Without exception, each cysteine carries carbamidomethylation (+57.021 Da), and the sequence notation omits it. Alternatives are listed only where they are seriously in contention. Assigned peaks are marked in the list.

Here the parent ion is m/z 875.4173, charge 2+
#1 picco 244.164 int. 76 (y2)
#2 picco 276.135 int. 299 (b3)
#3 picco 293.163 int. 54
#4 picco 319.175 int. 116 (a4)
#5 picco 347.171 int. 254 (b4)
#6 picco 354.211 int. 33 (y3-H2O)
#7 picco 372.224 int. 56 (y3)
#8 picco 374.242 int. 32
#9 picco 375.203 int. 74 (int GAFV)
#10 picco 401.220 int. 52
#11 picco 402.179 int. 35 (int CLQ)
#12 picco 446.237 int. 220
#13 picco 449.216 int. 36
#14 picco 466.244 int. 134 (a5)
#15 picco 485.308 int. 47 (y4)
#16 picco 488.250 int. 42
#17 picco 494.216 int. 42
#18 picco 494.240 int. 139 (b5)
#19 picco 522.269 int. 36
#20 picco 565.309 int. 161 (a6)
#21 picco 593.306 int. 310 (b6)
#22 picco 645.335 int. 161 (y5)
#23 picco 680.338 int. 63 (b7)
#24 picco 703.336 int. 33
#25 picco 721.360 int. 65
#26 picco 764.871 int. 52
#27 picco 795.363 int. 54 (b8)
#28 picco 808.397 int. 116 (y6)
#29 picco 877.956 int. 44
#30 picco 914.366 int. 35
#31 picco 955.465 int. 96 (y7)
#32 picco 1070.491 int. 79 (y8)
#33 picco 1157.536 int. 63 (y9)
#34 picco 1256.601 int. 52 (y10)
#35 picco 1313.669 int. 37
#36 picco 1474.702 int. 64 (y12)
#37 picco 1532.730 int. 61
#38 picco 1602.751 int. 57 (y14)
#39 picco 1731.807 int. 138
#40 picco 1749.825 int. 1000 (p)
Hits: {"FAGAFVSDFYCLQPK": "99%"}
Elemental formula: C83H116N18O22S
Precursor error: -1.8 ppm
Matched intensity: 78%
Protein match: Periplasmic acid trehalase ATH1 (ATH1, P48016)
Location: 191-205
Organism: Saccharomyces cerevisiae
Stretches of unproven order: A2-G3, P14-K15

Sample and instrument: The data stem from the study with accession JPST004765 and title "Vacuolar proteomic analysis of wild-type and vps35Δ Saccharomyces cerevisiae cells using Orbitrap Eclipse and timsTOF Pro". Biological source: Saccharomyces cerevisiae. Label-free proteomics of vacuoles isolated from wild-type and vps35Δ (retromer-deficient) Saccharomyces cerevisiae BY4741 cells harvested at stationary phase. The aim is to identify retromer cargoes that accumulate on vacuoles when retromer fails and that promote vacuolar membrane curvature linked to lipid droplet degradation. Recorded for this sample: strain: BY4741; material: isolated vacuoles; genotype: vps35 deletion; time: stationary phase. The sample was digested using trypsin.